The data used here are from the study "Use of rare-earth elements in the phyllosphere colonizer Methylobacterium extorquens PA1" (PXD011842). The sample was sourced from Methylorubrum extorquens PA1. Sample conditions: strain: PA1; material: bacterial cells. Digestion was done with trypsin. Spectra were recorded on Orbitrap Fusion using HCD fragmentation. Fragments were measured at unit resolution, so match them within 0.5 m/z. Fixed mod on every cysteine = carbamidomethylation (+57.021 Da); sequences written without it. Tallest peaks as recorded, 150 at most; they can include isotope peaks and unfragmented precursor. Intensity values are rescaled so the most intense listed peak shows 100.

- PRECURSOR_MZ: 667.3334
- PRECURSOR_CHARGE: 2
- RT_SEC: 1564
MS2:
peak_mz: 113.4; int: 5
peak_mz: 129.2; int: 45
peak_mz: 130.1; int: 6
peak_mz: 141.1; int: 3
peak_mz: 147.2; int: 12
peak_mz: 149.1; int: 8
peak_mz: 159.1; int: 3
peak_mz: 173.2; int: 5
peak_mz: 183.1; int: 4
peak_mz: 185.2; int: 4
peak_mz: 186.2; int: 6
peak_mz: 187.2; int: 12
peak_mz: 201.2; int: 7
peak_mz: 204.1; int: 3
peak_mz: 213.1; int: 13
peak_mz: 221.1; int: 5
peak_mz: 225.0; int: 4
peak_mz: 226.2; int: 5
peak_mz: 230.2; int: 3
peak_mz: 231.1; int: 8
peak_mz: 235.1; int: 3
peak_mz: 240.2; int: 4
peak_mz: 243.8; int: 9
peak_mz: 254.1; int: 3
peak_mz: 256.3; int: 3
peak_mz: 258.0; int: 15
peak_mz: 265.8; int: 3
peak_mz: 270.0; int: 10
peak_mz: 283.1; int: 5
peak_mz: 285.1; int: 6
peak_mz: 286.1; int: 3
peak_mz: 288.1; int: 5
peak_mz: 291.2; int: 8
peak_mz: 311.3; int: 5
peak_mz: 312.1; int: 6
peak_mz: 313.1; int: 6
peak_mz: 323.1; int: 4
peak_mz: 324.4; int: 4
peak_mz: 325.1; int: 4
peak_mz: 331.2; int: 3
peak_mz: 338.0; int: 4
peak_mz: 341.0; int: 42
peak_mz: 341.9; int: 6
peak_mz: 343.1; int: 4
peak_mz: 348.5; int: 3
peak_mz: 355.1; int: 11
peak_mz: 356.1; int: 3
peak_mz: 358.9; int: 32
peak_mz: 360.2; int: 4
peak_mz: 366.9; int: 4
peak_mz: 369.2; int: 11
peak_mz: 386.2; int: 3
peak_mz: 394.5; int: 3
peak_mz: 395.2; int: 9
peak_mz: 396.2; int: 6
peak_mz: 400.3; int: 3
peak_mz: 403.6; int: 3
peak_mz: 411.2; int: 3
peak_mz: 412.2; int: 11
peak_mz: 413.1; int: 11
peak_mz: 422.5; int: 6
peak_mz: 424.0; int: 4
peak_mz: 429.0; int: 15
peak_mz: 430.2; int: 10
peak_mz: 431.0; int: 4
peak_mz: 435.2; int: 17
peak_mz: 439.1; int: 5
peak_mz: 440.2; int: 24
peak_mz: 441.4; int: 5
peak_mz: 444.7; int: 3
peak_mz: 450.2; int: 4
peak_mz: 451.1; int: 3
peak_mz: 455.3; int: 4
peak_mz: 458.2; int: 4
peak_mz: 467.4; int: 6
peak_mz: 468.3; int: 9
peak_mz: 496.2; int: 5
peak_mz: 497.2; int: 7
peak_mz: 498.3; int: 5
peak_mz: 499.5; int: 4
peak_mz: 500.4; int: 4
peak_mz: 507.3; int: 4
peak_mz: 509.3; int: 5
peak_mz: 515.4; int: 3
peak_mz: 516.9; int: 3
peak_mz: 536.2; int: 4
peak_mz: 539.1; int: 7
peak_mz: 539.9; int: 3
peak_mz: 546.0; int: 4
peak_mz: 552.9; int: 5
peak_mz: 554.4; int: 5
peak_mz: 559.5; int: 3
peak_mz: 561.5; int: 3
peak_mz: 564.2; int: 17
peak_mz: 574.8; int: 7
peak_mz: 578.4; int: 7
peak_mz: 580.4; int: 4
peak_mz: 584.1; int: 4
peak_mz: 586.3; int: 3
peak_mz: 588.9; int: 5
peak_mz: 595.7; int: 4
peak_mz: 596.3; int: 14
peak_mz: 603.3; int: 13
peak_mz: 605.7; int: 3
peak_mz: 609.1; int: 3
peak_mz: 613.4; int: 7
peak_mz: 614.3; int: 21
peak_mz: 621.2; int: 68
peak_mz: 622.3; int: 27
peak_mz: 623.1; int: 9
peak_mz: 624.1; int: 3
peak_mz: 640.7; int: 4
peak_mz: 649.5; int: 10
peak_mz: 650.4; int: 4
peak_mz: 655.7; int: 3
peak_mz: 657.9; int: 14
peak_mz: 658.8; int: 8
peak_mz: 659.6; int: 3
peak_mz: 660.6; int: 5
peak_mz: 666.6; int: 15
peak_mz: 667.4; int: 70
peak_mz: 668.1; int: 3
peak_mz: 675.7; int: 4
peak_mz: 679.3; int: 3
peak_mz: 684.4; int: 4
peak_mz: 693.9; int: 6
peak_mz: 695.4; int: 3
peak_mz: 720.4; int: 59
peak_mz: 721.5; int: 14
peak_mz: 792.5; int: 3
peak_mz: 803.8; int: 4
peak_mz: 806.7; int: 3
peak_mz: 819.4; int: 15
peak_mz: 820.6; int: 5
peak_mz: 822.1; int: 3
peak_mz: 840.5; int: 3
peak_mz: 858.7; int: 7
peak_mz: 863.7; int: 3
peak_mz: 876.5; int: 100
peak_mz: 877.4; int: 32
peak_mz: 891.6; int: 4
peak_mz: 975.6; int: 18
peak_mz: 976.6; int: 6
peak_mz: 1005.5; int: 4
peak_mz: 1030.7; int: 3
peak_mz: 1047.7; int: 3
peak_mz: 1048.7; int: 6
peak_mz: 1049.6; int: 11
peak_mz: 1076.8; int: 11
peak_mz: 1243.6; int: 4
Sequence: AGETVGVVGESGSGK
Estimated confidence: 0.99
Mods: none
Elemental formula: C54H92N16O23
Calculated mass: 1332.6521 Da
Intensity explained: 48%
Bonds covered: 11 of 14
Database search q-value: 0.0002
Residues the ladder does not order: A1-E3, S11-G12
Fragment annotation: 129.2: b2 or y1-H2O, 147.2: y1, 187.2: y2-NH3, 204.1: y2, 230.2: a3, 240.2: b3-H2O, 258.0: b3, 291.2: y3, 341.0: b4-H2O, 358.9: b4, 435.2: y5, 440.2: b5-H2O, 441.4: b5-H2O M+1, 458.2: b5, 497.2: b6-H2O, 564.2: y6, 596.3: b7-H2O, 603.3: y13(2+) or y7-H2O, 614.3: b7, 621.2: y7, 622.3: y7 M+1, 695.4: b8-H2O, 720.4: y8, 721.5: y8 M+1, 819.4: y9, 820.6: y9 M+1, 876.5: y10, 877.4: y10 M+1, 975.6: y11, 976.6: y11 M+1